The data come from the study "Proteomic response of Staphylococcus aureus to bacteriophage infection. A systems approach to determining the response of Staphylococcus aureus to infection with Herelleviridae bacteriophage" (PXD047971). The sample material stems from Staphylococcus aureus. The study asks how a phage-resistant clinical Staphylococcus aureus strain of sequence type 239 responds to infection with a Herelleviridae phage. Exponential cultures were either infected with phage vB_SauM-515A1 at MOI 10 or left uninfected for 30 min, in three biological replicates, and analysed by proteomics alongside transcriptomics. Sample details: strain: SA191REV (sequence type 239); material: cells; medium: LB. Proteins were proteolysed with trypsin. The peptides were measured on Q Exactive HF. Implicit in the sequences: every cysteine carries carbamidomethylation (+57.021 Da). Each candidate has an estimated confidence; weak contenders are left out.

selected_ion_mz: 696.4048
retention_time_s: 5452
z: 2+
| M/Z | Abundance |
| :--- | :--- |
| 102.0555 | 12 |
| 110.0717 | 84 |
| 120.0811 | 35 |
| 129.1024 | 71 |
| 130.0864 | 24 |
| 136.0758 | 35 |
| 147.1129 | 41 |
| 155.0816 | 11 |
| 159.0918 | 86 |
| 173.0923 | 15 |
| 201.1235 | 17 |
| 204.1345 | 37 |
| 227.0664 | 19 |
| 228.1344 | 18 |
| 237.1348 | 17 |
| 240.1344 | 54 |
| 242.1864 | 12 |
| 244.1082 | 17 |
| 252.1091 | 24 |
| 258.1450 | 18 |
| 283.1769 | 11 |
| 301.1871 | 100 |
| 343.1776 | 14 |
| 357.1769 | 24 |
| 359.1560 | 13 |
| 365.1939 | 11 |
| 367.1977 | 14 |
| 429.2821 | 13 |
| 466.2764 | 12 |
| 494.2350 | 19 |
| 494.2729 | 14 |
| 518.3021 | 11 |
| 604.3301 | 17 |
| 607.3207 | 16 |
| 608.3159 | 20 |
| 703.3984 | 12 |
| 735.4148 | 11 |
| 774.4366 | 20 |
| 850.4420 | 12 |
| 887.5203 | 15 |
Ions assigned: 102.06 imm E, 110.07 imm H, 129.10 y1-H2O, 130.09 y1-NH3, 147.11 y1, 155.08 internal-PG, 201.12 internal-TV, 204.13 y2, 228.13 internal-NI, 237.13 internal-VH, 240.13 b3-H2O, 242.19 internal-LK, 252.11 internal-HN, 258.15 b3, 283.18 y3-H2O, 301.19 y3, 357.18 internal-NIE, 365.19 internal-HNI, 429.28 y4, 466.28 a5, 494.24 internal-HNIE, 494.27 b5, 518.30 y9++, 608.32 b6, 850.44 b8
Peptide matches: {"GTVVHNIELKPGK": 0.99}
Formula: C62H106N18O18; Precursor mass error: +1.3 ppm; Share of listed intensity explained: 67%; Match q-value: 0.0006; Protein match: Large ribosomal subunit protein uL2 (rplB, P60431); Organism: Staphylococcus aureus